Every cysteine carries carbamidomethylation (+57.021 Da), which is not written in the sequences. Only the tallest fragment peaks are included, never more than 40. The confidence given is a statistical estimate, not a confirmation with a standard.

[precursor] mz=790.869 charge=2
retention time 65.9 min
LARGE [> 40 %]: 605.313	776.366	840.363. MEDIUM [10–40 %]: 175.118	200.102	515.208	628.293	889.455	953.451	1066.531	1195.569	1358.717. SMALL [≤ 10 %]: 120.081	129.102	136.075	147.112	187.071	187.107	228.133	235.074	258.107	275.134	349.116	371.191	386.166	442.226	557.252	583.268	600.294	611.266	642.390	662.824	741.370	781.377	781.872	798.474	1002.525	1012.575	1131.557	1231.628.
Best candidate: ADAQELIPM(ox)YGNSR
Assignment confidence: fairly high, 90%
Also possible: none
PTMs: oxidation on M9
Theoretical neutral mass: 1579.7301 Da
Organism: Marchantia polymorpha
Precursor neutral mass: 1579.723 Da
Peak annotations: 136.075 (immonium Y), 175.118 (y(1)), 187.071 (b(2)), 200.102 (AQ internal), 258.107 (b(3)), 371.191 (QEL internal), 386.166 (b(4)), 442.226 (AQEL internal), 515.208 (b(5)), 600.294 (a(6)), 611.266 (b(6)-NH3), 628.293 (b(6)), 741.370 (b(7)), 776.366 (y(7)-CH4SO), 840.363 (y(7)), 889.455 (y(8)-CH4SO), 953.451 (y(8)), 1066.531 (y(9)), 1195.569 (y(10))

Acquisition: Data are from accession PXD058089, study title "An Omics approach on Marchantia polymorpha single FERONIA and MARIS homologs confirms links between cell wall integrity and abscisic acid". The sample under study is from Marchantia polymorpha. Experimental condition: run type: fraction series; material: thallus with rhizoids; pooled conditions: Tak-1, Tak-2, Mpfer-1, Mpmri-1; extract: strong cation exchange fractionation; fraction: SCX fraction 5. The proteins underwent trypsin digestion. Mass spectrometer Q Exactive Plus, fragmentation HCD.